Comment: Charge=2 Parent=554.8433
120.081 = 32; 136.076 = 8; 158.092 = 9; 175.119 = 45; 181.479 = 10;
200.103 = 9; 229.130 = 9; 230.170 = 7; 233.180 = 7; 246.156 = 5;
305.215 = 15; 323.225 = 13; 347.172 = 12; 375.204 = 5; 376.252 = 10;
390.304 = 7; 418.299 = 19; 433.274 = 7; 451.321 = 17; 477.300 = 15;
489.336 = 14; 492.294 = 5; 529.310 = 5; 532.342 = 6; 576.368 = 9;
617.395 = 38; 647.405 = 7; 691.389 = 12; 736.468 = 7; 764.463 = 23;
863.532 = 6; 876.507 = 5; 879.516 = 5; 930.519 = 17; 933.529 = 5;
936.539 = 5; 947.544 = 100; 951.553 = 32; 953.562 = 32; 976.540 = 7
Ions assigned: y_1 +R = 175.12, y_2 +A = 246.16, y_4 +FV = 492.29, y_6 +AQ = 691.39, b_1 +[+304.2071]-L = 418.30, b_2 +A = 489.34, b_3 +Q = 617.40, b_4 +F = 764.46, b_5 +V = 863.53, y_1-NH3 = 158.09, y_2-NH3 = 229.13, a_1 = 390.30, a_4 = 736.47, int. AQF = 347.17, int. QFV = 375.20, Imm-F = 120.08, tag ion = 305.22
Proposed peptide: [+304.2071]-LAQFVAR
Confidence: confident
Chemical formula: C45[13C]7H86N12[15N]2O12
Monoisotopic mass: 1107.6725 Da
Precursor mass error: -0.4 ppm
Explained intensity: 44%
Backbone bonds with an ion: 6 of 6
Measured neutral mass: 1107.672 Da
Stretches of unproven order: none

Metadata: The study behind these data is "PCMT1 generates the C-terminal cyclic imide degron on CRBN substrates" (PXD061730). Species in the dataset: Homo sapiens and Mus musculus. Recorded for this sample: run type: fraction series; material: hippocampus; tmt channels: wild type and Crbn knockout mice (4 each); fraction: 7. Digestion enzyme: trypsin. Instrument: Orbitrap Eclipse; fragmentation: HCD.